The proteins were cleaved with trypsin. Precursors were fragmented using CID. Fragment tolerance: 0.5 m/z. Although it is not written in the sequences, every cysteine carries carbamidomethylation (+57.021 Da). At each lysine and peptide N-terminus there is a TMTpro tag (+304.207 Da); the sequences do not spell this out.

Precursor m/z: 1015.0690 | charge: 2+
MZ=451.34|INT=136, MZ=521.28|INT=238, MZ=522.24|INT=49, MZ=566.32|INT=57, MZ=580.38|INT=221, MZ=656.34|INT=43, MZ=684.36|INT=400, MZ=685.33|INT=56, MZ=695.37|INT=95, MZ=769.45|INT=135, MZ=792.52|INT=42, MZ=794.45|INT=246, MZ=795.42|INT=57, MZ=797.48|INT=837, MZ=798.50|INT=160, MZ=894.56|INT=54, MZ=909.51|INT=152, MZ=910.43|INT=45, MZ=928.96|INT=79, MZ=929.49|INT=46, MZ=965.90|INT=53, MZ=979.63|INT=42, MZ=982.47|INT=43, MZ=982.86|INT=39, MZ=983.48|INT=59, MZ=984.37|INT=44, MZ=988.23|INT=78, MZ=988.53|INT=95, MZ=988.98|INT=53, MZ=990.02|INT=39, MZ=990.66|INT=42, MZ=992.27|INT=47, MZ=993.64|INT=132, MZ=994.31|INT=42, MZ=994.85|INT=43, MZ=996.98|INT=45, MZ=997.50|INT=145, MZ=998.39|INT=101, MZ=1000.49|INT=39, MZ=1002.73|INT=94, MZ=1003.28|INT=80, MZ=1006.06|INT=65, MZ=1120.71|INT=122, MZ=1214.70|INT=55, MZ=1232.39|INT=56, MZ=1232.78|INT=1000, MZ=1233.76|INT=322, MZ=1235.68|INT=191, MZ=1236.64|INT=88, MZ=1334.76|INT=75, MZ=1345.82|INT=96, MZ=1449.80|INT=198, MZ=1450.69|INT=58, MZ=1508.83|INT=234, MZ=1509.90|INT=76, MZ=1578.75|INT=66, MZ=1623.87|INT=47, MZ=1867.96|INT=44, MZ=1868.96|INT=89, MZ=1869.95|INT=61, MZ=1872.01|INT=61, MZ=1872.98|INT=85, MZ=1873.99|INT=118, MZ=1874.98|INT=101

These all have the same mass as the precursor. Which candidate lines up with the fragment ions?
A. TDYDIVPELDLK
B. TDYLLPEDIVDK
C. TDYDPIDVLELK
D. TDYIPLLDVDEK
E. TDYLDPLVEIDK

Best fit: D
Series b and y, matched ions: 8 for A, 11 for B, 7 for C, 18 for D and 10 for E.

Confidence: very high
Ion assignments:
y1	451.34
b2	521.28
b2 13C	522.24
y2	580.38
a3	656.34
b3	684.36
b3 13C	685.33
y3	695.37
a4	769.45
y4	794.45
y4 13C	795.42
b4	797.48
b4 13C	798.50
b5	894.56
y5	909.51
y5 13C	910.43
a6	979.63
prec-18(2+)	1006.06
b7	1120.71
y8-18	1214.70
y8	1232.78
y8 13C	1233.76
b8	1235.68
b8 13C	1236.64
b9	1334.76
y9	1345.82
b10	1449.80
b10 13C	1450.69
y10	1508.83
y10 13C	1509.90
b11	1578.75
y11	1623.87